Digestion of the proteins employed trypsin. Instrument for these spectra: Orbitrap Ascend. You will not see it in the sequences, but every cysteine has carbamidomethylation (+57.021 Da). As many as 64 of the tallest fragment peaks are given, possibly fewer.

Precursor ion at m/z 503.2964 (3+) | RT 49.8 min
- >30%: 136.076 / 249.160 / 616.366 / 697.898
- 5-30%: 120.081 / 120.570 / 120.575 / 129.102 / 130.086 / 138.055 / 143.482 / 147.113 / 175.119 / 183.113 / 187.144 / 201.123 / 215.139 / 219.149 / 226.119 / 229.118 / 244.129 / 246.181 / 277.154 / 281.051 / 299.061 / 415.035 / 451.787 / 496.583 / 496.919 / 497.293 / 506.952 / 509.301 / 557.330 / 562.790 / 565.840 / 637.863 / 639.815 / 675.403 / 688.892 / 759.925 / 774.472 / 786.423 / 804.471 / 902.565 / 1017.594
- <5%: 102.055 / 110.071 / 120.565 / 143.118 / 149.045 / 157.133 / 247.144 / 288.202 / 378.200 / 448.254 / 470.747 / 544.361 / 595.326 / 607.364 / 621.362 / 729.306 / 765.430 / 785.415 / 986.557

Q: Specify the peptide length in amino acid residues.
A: Peptide length = 13 residues.

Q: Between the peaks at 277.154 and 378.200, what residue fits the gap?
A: The interval measures 101.046 and matches threonine (T), residue mass 101.048.

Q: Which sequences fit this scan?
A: LYTIDKVTQSLVK (prob. 0.99)

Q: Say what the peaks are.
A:
- y1-H2O, 129.102
- y1-NH3, 130.086
- imm Y, 136.076
- y1, 147.113
- internal VT-H2O, 183.113
- internal VT, 201.123
- y4-NH3 2+, 215.139
- internal ID, 229.118
- internal DK, 244.129
- y2, 246.181
- a2, 249.160
- b2, 277.154
- b3, 378.200
- y8 2+, 451.787
- p-H2O 3+, 497.293
- y9 2+, 509.301
- y5-NH3, 557.330
- y10 2+, 565.840
- y11-H2O 2+, 607.364
- y11 2+, 616.366
- y6, 675.403
- y12-H2O 2+, 688.892
- y12 2+, 697.898
- y7, 774.472
- y8, 902.565
- y9, 1017.594